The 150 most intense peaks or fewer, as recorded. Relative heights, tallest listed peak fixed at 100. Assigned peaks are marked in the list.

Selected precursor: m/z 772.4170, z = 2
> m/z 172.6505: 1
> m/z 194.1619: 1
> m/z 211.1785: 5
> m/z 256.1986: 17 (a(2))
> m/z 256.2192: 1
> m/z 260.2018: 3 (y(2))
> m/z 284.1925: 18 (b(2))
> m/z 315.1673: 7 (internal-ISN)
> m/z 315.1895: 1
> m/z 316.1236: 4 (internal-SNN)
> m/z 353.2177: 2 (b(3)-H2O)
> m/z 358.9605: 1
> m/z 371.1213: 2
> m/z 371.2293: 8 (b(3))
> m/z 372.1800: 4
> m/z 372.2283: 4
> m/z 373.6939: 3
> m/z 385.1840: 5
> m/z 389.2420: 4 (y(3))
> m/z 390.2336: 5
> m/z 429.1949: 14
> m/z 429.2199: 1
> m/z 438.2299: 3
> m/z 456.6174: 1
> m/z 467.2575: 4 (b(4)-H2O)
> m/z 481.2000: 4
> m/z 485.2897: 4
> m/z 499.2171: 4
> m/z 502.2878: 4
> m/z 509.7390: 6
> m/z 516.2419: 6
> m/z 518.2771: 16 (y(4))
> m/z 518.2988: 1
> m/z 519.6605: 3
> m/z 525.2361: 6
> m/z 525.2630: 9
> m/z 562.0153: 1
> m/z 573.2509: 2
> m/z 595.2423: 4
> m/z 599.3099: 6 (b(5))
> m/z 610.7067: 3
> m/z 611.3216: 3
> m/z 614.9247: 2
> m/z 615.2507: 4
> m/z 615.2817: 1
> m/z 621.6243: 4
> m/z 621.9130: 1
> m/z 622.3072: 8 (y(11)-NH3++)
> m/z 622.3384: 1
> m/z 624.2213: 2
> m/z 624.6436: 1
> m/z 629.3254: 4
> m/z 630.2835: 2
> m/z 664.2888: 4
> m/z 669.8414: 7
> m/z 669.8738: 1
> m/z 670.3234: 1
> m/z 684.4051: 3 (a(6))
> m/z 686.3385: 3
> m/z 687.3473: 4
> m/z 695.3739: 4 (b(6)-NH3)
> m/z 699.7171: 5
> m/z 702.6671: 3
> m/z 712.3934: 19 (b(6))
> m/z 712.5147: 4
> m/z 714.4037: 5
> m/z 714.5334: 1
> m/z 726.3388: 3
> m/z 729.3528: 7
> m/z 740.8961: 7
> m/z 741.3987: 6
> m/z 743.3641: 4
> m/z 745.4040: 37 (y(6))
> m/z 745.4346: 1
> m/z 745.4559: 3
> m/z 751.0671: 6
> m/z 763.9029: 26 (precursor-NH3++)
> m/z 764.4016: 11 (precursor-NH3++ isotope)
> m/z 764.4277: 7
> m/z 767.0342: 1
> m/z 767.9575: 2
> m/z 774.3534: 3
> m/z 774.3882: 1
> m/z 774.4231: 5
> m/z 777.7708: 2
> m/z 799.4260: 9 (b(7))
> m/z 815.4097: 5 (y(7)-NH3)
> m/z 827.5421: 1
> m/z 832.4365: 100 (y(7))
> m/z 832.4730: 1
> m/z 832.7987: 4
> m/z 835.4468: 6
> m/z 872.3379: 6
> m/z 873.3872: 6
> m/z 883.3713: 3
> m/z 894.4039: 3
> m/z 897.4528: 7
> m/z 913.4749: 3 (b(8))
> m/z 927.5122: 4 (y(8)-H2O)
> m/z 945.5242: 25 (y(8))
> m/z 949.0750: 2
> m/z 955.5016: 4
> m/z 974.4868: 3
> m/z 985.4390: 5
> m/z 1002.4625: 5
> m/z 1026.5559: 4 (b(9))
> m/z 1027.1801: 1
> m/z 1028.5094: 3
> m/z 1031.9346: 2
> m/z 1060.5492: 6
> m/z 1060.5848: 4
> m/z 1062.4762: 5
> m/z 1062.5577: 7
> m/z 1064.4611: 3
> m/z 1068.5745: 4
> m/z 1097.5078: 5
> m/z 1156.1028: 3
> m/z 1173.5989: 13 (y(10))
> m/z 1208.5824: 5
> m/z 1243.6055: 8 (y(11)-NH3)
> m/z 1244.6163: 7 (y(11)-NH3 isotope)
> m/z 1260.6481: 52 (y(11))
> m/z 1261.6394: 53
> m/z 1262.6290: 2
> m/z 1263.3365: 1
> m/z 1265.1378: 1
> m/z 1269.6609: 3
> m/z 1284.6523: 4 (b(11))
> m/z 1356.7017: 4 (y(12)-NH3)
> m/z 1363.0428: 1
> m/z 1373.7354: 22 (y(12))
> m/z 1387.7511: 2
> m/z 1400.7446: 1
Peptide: [+57.0215]-IISNNLSNIEELK 85%
Modifications: carbamidomethylation on the N-terminus | Error: -3.8 ppm | Share of listed intensity explained: 54% | Backbone bonds with an ion: 10 of 12 | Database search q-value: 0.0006 | Organism: Mus musculus | Precursor neutral mass: 1542.819 Da | Order taken from the database: L12-K13

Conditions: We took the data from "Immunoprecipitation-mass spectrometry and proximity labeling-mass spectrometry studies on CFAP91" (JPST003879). Species of origin: Mus musculus. Recorded for this sample: method: nanoLC-MS/MS, timsTOF Pro. The sample was digested using trypsin.